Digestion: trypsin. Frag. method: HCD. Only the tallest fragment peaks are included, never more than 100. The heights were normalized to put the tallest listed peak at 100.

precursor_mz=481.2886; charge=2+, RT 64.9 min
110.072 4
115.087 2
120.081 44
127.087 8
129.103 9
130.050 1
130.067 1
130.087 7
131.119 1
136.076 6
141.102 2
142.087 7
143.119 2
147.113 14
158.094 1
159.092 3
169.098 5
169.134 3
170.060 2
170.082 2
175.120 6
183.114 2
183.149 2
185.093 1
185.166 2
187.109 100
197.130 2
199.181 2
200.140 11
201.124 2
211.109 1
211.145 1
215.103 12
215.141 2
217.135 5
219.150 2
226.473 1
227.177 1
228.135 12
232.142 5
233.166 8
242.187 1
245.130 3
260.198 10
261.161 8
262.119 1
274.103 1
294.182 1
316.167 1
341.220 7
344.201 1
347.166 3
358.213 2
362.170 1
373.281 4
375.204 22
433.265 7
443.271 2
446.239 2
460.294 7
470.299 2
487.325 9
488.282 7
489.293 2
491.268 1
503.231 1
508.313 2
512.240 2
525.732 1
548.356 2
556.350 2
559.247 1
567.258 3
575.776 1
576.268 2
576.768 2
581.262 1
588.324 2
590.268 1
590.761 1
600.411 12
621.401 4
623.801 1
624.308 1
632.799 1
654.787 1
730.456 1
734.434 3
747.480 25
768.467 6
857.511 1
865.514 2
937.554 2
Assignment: DVFINLLK
Posterior probability: 50%
Runners-up: DVFLNILK (prob. 50%)
Neutral mass: 960.563 Da
Interpreted peaks for the leading candidate: 120.081 (imm. F), 129.103 (y1-H2O), 130.087 (y1-NH3), 147.113 (y1), 187.109 (a2), 199.181 (internal-LL-CO), 200.140 (internal-IN-CO), 215.103 (b2), 227.177 (internal-LL), 228.135 (internal-IN), 233.166 (internal-FI-CO), 242.187 (y2-H2O), 260.198 (y2), 261.161 (internal-FI), 341.220 (internal-INL), 362.170 (b3), 373.281 (y3), 375.204 (internal-FIN), 470.299 (y4-NH3), 487.325 (y4), 600.411 (y5), 730.456 (y6-NH3), 747.480 (y6)